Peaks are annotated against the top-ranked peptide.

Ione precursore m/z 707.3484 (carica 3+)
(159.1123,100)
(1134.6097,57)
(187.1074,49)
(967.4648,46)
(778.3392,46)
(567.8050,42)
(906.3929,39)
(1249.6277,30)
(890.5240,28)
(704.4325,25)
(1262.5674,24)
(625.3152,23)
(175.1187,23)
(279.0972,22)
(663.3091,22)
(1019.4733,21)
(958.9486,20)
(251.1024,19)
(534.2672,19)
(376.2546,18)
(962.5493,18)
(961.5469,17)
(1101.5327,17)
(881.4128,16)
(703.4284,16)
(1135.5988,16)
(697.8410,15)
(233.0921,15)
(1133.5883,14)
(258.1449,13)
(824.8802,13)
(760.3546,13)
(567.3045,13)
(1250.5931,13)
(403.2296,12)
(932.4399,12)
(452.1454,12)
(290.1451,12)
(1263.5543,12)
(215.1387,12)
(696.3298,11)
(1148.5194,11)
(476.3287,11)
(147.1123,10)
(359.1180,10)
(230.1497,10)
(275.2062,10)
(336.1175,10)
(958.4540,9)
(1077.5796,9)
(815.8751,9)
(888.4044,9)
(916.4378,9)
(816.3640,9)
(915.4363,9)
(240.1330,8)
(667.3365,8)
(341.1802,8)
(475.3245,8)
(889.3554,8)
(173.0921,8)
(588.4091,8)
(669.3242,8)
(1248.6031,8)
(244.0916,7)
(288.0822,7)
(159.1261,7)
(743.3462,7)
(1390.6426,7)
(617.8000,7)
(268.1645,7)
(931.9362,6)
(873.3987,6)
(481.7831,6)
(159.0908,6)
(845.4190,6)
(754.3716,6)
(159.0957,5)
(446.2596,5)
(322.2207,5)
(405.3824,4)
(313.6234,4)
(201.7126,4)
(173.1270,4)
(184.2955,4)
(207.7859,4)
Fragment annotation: {"a2": 159.1123, "internal AT": 173.0921, "y1": 175.1187, "b2": 187.1074, "internal TL": 215.1387, "a3": 230.1497, "b3-H2O": 240.1330, "internal NE": 244.0916, "b3": 258.1449, "y2": 290.1451, "b4-H2O": 341.1802, "y3": 403.2296, "y4": 534.2672, "y5": 663.3091, "y12++": 760.3546, "y6": 778.3392, "y13-H2O++": 815.8751, "y13-NH3++": 816.3640, "y13++": 824.8802, "y14++": 881.4128, "y7-NH3": 889.3554, "y7": 906.3929, "y15++": 931.9362, "y15++ isotope": 932.4399, "y16-H2O++": 958.4540, "y16-NH3++": 958.9486, "y16++": 967.4648, "y8": 1019.4733, "b10": 1101.5327, "y9": 1148.5194, "y10": 1262.5674, "y11": 1390.6426}
Peptide call: SVATLEEKNELQDEMIDR (90%)
Modifications: none | Elemental formula: C87H146N24O35S | Theoretical neutral mass: 2119.0103 Da | Intensity explained: 49% | Measured neutral mass: 2119.023 Da | Order taken from the database: S1-V2
Probably co-isolated: YDGDAWDIVTKK (2+, m/z 705.85): y1 147.1123, y2 275.2062, b2 279.0972, b3 336.1175, y3 376.2546, y4 475.3245, y5 588.4091, y6 703.4284

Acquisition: Origin (species): Bacillus atrophaeus ATCC 9372. Sample details: strain: ATCC 9372; material: spores; extract: SDS-PAGE single band, trypsin digest. The proteins were cleaved with trypsin. The data come from Q Exactive HF.